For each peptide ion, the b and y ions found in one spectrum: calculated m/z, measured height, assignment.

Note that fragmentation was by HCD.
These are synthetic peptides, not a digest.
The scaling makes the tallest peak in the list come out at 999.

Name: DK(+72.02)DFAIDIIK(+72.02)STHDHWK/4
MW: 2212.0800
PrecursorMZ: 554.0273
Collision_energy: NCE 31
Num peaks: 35
147.113 329 y1
304.144 41 y7(3+)
316.150 653 b2
325.145 170 b5(2+)
333.192 470 y2
361.672 106 y5(2+)
381.687 42 b6(2+)
408.544 49 y9(3+)
412.196 65 y6(2+)
431.177 438 b3
435.231 132 b10(3+)
439.201 40 b7(2+)
446.238 91 y10(3+)
455.712 10 y7(2+)
470.251 220 y3
497.924 10 b12(3+)
552.285 58 b9(2+)
555.770 448 y8(2+)
578.246 318 b4
585.278 79 y4
612.312 999 y9(2+)
633.320 10 y15(3+)
649.283 847 b5
668.854 427 y10(2+)
722.337 86 y5
726.367 667 y11(2+)
746.383 28 b12(2+)
762.367 93 b6
782.910 35 y12(2+)
823.385 108 y6
877.394 113 b7
910.417 278 y7
990.478 16 b8
1110.533 267 y8
1223.617 62 y9

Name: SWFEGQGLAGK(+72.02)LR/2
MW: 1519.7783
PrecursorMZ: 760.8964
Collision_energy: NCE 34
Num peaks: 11
175.119 999 y1
274.119 709 b2
288.203 258 y2
421.187 134 b3
545.341 262 y4
616.378 307 y5
729.462 118 y6
786.483 543 y7
971.563 636 y9
1100.606 434 y10
1247.674 270 y11

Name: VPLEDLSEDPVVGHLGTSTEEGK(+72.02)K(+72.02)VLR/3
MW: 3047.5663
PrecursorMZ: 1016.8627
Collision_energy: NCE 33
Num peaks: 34
175.119 301 y1
197.128 432 b2
288.203 66 y2
310.213 132 b3
439.255 95 b4
554.282 106 b5
587.388 63 y4
667.366 68 b6
744.372 50 b14(2+)
800.914 50 b15(2+)
844.525 163 y6
849.955 229 y14(2+)
878.465 165 y15(2+)
883.441 68 b8
928.000 131 y16(2+)
973.568 169 y7
998.468 219 b9
1026.060 814 y18(2+)
1083.574 133 y19(2+)
1102.610 73 y8
1148.095 66 y20(2+)
1191.611 256 y21(2+)
1194.589 51 b11
1203.658 79 y9
1248.153 153 y22(2+)
1290.690 241 y10
1305.667 150 y23(2+)
1370.188 202 y24(2+)
1391.738 162 y11
1426.730 80 y25(2+)
1448.759 999 y12
1561.843 391 y13
1698.902 85 y14
1755.924 310 y15

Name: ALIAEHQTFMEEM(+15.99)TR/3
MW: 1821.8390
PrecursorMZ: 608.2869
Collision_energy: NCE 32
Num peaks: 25
175.119 999 y1
185.128 671 b2
276.167 161 y2
298.213 65 b3
318.179 7 b6(2+)
382.208 72 b7(2+)
406.667 21 y6(2+)
423.202 76 y3
480.202 16 y7(2+)
552.245 188 y4
635.351 18 b6
663.284 397 y10(2+)
681.287 179 y5
727.806 23 y11(2+)
763.324 210 y12(2+)
763.410 30 b7
812.328 265 y6
819.866 427 y13(2+)
864.457 99 b8
876.408 49 y14(2+)
959.396 128 y7
1011.526 3 b9
1060.444 163 y8
1188.502 165 y9
1525.641 9 y12

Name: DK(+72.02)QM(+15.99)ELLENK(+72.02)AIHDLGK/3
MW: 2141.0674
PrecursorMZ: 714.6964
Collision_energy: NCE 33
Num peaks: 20
147.113 468 y1
204.134 442 y2
296.126 131 b4(2+)
316.150 999 b2
317.218 577 y3
432.245 408 y4
444.209 406 b3
569.304 856 y5
598.817 170 y10(2+)
655.359 254 y11(2+)
682.388 630 y6
720.287 313 b5
753.425 859 y7
776.422 245 y13(2+)
833.371 230 b6
849.940 250 y14(2+)
953.541 234 y8
1067.584 522 y9
1196.627 519 y10
1309.711 560 y11

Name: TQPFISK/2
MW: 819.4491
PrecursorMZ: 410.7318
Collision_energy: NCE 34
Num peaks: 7
147.113 448 y1
230.114 616 b2
234.145 939 y2
296.179 105 y5(2+)
347.229 805 y3
494.297 381 y4
591.350 999 y5

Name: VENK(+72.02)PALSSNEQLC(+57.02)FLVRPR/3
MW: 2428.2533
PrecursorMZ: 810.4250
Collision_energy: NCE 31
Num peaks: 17
175.119 999 y1
229.118 743 b2
272.172 521 y2
343.161 347 b3
356.187 10 b6(2+)
394.250 34 y6(2+)
527.341 9 y4
543.277 315 b4
594.837 29 y9(2+)
621.304 41 b11(2+)
711.367 111 b6
824.451 5 b7
859.954 68 y14(2+)
951.967 153 b16(2+)
1101.078 45 y18(2+)
1241.601 10 b11
1482.743 12 b13